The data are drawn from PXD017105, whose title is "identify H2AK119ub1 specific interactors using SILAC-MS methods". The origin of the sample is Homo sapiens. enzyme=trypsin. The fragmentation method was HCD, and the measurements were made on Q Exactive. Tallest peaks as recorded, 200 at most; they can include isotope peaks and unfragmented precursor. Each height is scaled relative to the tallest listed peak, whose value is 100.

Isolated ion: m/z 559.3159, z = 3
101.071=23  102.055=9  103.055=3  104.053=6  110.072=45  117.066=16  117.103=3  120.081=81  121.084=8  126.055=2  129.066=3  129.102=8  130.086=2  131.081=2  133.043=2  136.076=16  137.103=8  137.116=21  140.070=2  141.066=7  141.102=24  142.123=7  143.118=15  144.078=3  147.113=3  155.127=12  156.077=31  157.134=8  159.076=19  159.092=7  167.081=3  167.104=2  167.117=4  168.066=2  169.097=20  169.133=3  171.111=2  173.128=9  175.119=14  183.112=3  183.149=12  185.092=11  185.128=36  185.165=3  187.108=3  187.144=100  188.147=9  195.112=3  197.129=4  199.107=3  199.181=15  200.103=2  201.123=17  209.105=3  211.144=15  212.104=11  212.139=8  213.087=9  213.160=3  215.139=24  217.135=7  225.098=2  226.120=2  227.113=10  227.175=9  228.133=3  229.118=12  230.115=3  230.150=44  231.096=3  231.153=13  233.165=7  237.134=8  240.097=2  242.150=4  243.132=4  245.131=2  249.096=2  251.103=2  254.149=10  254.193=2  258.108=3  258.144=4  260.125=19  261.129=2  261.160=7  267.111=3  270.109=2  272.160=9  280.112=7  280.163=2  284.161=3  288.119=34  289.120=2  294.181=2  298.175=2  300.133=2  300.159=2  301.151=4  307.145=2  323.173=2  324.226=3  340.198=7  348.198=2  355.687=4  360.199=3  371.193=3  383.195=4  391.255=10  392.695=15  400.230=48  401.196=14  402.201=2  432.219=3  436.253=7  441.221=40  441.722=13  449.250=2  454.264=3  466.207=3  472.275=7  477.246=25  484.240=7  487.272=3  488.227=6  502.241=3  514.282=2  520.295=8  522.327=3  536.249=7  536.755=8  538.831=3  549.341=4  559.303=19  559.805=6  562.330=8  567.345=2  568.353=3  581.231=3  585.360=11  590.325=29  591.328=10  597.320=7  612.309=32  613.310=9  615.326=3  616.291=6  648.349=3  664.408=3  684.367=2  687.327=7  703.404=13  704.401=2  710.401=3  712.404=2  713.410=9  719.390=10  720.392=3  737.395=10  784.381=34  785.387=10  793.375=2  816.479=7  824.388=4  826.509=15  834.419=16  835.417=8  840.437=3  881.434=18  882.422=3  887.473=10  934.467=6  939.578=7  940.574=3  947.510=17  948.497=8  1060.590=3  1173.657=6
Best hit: LGTLSLPLPPAQTSDR[+10.0083] (prob. 0.98)
Elemental formula: C67[13C]6H124N16[15N]4O24 | Matched intensity: 17% | Bonds covered: 9 of 15 | Protein: DNA-directed RNA polymerase I subunit RPA49 (POLR1E, Q9GZS1) | Protein positions: 396-411 | Observed mass: 1674.926 Da
What each peak is: y8²⁺ = 441.221; y1 = 185.128; y7 = 784.381; immonium Q = 101.071; y8 = 881.434; y7²⁺ = 392.695; a2 = 143.118; y8²⁺ isotope = 441.722; b6 = 585.360; y3-H2O²⁺ = 185.092; y7 isotope = 785.387; b3-H2O = 254.149; b3 = 272.160; y6 = 687.327; b5 = 472.275; y5 = 616.291; y1-H2O = 167.117; b5-H2O = 454.264; y8-H2O²⁺ = 432.219; b7-H2O = 664.408; b6-H2O = 567.345; b2 = 171.111; y5-NH3²⁺ = 300.133